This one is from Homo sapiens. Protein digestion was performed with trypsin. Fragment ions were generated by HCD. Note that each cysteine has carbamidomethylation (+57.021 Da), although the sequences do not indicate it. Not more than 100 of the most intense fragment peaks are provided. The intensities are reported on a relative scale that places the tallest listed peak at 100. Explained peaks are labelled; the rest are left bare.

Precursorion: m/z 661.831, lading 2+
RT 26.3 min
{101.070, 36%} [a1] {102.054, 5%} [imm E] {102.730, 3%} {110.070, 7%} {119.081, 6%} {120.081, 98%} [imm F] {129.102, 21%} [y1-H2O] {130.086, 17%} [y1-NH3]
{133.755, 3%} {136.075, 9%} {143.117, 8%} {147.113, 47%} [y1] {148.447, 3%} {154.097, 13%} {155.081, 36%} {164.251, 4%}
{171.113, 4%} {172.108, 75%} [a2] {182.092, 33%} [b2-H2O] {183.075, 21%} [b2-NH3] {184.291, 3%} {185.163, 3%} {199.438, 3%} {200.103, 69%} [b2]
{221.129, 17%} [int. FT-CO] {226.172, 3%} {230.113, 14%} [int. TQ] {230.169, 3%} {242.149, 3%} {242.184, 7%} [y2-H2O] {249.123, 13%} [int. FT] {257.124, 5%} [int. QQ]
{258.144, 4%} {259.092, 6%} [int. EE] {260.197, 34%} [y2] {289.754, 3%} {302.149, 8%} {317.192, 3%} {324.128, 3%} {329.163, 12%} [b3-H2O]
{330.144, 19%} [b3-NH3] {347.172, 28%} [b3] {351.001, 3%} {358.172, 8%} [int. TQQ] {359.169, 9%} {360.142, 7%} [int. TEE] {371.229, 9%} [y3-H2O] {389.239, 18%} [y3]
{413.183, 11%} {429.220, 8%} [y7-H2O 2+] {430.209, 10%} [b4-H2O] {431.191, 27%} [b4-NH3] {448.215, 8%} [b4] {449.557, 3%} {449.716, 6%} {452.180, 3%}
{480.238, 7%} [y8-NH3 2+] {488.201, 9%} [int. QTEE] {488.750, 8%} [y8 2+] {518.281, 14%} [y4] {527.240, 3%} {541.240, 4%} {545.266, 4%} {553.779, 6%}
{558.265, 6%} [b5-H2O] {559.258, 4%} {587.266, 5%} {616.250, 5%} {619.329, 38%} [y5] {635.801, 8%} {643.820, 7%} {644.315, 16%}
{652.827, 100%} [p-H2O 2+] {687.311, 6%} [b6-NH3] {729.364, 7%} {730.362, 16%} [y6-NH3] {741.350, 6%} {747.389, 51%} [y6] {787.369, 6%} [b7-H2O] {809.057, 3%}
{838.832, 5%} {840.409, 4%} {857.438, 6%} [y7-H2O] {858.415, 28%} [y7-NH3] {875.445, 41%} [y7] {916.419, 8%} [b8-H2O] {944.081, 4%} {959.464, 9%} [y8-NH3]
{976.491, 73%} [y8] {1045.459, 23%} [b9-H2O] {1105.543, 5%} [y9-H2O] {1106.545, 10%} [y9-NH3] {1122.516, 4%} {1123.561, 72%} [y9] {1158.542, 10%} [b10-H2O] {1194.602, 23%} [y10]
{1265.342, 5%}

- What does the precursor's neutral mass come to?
  Taking the proton mass 1.00728 off the m/z and then multiplying by 2 gives 1321.647 Da.

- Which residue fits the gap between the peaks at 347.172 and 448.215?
  Observed 101.043, residue mass 101.048, matched to threonine (T).

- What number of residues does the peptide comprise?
  Peptide length = 11 residues.

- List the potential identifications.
  1. QAFTQQTEELK 99%